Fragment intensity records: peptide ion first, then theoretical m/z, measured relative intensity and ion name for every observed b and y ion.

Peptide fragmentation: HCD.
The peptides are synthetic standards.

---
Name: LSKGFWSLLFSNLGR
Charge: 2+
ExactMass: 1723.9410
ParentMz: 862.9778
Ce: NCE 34
mz: [1006.568, 1396.737, 1192.647, 806.452, 693.368, 175.119, 919.536, 1339.716, 546.299, 762.920, 201.123, 386.240, 533.308]
intensity: [100, 76, 73, 68, 51, 49, 44, 35, 23, 18, 17, 15, 14]
annotation: ["y9", "y12", "y10", "y7", "y6", "y1", "y8", "y11", "y5", "y13++", "b2", "b4", "b5"]

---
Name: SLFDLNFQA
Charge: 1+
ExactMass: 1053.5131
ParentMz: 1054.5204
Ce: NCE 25
mz: [837.414, 690.346, 576.303, 463.219, 965.473, 479.225, 218.114, 365.182, 854.404, 201.123, 592.309, 348.192]
intensity: [100, 48, 37, 36, 26, 21, 18, 15, 14, 13, 11, 8]
annotation: ["b7", "b6", "b5", "b4", "b8", "y4", "y2", "y3", "y7", "b2", "y5", "b3"]

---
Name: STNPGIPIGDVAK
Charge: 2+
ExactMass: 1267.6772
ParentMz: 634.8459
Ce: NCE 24
mz: [699.404, 966.562, 540.806, 483.785, 570.288, 303.130, 189.087, 457.204, 869.509, 489.267, 812.488, 1080.605, 218.150, 317.218, 400.183, 350.205]
intensity: [100, 58, 47, 42, 27, 11, 7, 7, 7, 4, 4, 4, 2, 2, 2, 1]
annotation: ["y7", "y10", "y11++", "y10++", "b6", "b3", "b2", "b5", "y9", "y5", "y8", "y11", "y2", "y3", "b4", "y7++"]

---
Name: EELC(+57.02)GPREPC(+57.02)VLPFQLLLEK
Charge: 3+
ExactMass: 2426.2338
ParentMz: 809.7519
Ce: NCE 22
mz: [987.587, 720.834, 494.297, 664.292, 948.524, 1028.540, 550.839, 1100.671, 1085.082, 259.092, 728.915, 920.013, 614.758, 1440.661, 372.177, 1327.577, 532.207, 971.425, 389.239, 890.535, 1199.740, 502.324, 589.229, 615.408, 963.466, 1020.008, 147.113, 276.155, 743.466, 769.361, 842.895, 906.924, 1228.509]
intensity: [100, 41, 36, 33, 23, 20, 14, 14, 11, 10, 9, 8, 7, 7, 5, 5, 4, 4, 3, 3, 3, 2, 2, 2, 2, 2, 1, 1, 1, 1, 1, 1, 1]
annotation: ["y8", "b12++", "y8++", "b11++", "y16++", "y17++", "y9++", "y9", "y18++", "b2", "y12++", "y15++", "b10++", "b12", "b3", "b11", "b4", "b8", "y3", "y7", "y10", "y4", "b5", "y5", "b16++", "b17++", "y1", "y2", "y6", "b13++", "b14++", "b15++", "b10"]

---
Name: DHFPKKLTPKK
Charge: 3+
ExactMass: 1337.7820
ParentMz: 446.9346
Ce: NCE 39
mz: [253.093, 372.261, 147.113, 400.162, 275.208, 473.308, 586.392, 714.487, 470.321, 842.582]
intensity: [100, 36, 34, 34, 15, 14, 8, 7, 3, 3]
annotation: ["b2", "y3", "y1", "b3", "y2", "y4", "y5", "y6", "y8++", "y7"]

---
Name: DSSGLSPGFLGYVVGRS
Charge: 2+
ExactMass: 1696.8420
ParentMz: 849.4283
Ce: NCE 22
mz: [1151.621, 547.236, 1238.653, 460.204, 319.172, 619.830, 576.314, 737.394, 418.241, 850.478, 517.309, 748.399, 347.120, 848.378, 961.463, 796.907, 704.883, 1054.568, 1379.684, 680.373, 1181.547, 1280.616, 262.151, 997.547, 644.289, 676.372, 701.310, 1018.484, 1351.737]
intensity: [100, 60, 41, 34, 32, 28, 24, 23, 19, 16, 14, 13, 10, 9, 9, 8, 6, 5, 5, 4, 4, 4, 3, 3, 2, 2, 2, 2, 1]
annotation: ["y11", "b6", "y12", "b5", "y3", "y12++", "y11++", "y7", "y4", "y8", "y5", "y15++", "b4", "b9", "b10", "b16++", "y14++", "y10", "b14", "y6", "b12", "b13", "y2", "y9", "b7", "y13++", "b8", "b11", "y13"]

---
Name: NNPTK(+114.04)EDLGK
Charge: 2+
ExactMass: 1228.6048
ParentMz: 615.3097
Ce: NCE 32
mz: [1001.526, 501.267, 229.093, 904.473, 204.134, 317.218, 561.288, 803.426, 147.113, 432.245, 558.288]
intensity: [100, 70, 28, 17, 16, 15, 15, 12, 10, 7, 7]
annotation: ["y8", "y8++", "b2", "y7", "y2", "y3", "y5", "y6", "y1", "y4", "y9++"]

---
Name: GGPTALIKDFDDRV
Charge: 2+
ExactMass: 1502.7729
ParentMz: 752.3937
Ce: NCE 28
mz: [389.214, 1007.516, 894.432, 1115.573, 723.883, 695.372, 497.272, 1120.600, 384.188, 651.310, 766.337, 1191.637, 274.187, 610.356, 693.854, 596.322, 853.478]
intensity: [100, 93, 89, 63, 61, 60, 56, 53, 51, 42, 37, 35, 32, 28, 28, 21, 16]
annotation: ["y3", "y8", "y7", "b11", "y13++", "y12++", "b6", "y9", "b5", "y5", "y6", "y10", "y2", "b7", "b13++", "y10++", "b9"]

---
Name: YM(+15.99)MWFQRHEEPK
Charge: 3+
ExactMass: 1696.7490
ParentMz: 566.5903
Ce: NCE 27
mz: [694.332, 244.166, 767.850, 727.803, 628.812, 311.106, 535.773, 663.281, 442.146, 147.113, 462.238, 598.760, 639.310, 776.329, 373.208, 398.209, 502.251]
intensity: [100, 33, 29, 25, 21, 15, 12, 5, 4, 3, 3, 2, 2, 2, 1, 1, 1]
annotation: ["y10++", "y2", "y11++", "b10++", "y9++", "b2", "y8++", "b9++", "b3", "y1", "y7++", "b8++", "y5", "b11++", "y3", "y6++", "y4"]

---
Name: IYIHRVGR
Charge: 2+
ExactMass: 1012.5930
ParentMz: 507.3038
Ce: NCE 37
mz: [175.119, 277.155, 450.762, 312.688, 369.230, 331.209, 900.516]
intensity: [100, 76, 61, 41, 35, 11, 11]
annotation: ["y1", "b2", "y7++", "y5++", "y6++", "y3", "y7"]

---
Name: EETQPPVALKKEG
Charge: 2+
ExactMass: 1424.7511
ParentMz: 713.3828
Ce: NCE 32
mz: [938.567, 469.787, 259.092, 841.514, 333.177, 461.272, 645.393, 360.140, 421.261, 574.356, 584.340, 488.199, 1167.673, 648.862, 744.461, 675.867, 852.410, 1066.625]
intensity: [100, 35, 19, 14, 11, 9, 9, 8, 5, 5, 4, 3, 3, 2, 2, 1, 1, 1]
annotation: ["y9", "y9++", "b2", "y8", "y3", "y4", "y6", "b3", "y8++", "y5", "y11++", "b4", "y11", "y12++", "y7", "b12++", "b8", "y10"]